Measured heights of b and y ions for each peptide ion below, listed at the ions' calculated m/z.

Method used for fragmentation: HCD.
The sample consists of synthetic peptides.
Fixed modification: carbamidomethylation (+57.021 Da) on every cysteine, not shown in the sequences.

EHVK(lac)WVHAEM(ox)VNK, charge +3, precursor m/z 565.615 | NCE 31
131.081 8 y2 2+
147.113 58 y1
261.156 16 y2
267.109 30 b2
354.173 5 y6 2+
366.177 8 b3
472.237 12 y8 2+
494.754 7 b7 2+
507.260 2 y4
530.272 9 b8 2+
566.293 1000 b4
594.793 11 b9 2+
636.302 9 y5
665.335 10 y10 2+
668.311 25 b10 2+
707.339 20 y6
714.869 13 y11 2+
752.373 5 b5
774.867 6 b12 2+
844.398 5 y7
851.441 4 b6
943.467 5 y8
988.500 1 b7
1129.546 2 y9

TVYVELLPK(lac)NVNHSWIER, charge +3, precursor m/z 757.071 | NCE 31
175.119 330 y1
201.123 673 b2
304.162 29 y2
364.187 256 b3
414.212 64 y6 2+
417.246 99 y3
463.255 62 b4
577.789 9 y9 2+
592.298 24 b5
603.325 60 y4
677.847 55 y10 2+
690.357 99 y5
705.382 17 b6
721.898 27 b12 2+
726.373 1000 y11 2+
782.915 325 y12 2+
818.466 6 b7
827.416 86 y6
839.457 76 y13 2+
903.979 103 y14 2+
915.519 22 b8
941.459 86 y7
1035.044 58 y16 2+
1040.527 90 y8
1084.579 5 y17 2+
1115.635 4 b9
1154.570 121 y9
1354.686 19 y10
1451.739 308 y11
1564.823 4 y12

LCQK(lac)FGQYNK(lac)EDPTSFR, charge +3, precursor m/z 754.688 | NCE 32
175.119 193 y1
304.164 133 y5 2+
322.187 65 y2
361.677 10 y6 2+
409.219 121 y3
426.198 44 y7 2+
467.726 4 b7 2+
510.267 61 y4
526.256 25 y8 2+
583.278 14 y9 2+
602.297 35 b4
606.279 6 b9 2+
607.320 1000 y5
722.347 434 y6
806.387 135 b6
851.389 428 y7
876.898 19 b13 2+
934.445 15 b7
1051.505 166 y8
1165.548 106 y9
1328.612 39 y10
1456.670 6 y11
1513.692 5 y12